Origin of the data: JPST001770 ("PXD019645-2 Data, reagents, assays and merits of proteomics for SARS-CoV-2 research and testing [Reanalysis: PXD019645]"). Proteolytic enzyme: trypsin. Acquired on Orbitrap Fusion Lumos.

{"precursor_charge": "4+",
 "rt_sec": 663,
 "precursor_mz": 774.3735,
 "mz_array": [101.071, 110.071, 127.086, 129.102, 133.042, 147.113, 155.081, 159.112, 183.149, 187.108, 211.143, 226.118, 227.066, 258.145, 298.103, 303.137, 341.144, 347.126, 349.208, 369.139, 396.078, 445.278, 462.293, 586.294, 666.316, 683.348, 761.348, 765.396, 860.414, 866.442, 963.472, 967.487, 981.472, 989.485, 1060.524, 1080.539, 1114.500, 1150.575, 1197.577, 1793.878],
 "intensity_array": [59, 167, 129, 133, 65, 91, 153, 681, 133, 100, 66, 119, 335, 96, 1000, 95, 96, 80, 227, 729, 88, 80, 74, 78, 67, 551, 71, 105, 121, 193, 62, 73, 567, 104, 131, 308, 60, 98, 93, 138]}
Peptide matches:
* SVGPLQYASHMEPQVC(cam)LHASEAQEGLQK [0.60]
* something unlisted [0.40]
Measured neutral mass: 3093.465 Da
Annotated peaks: 101.071 -> Q immonium | 110.071 -> H immonium | 129.102 -> y1-H2O | 133.042 -> C(cam) immonium | 147.113 -> y1 | 159.112 -> a2 | 187.108 -> b2 | 226.118 -> b3-H2O | 258.145 -> y2-NH3 | 445.278 -> y4 | 989.485 -> y9 | 1060.524 -> y10 | 1197.577 -> y11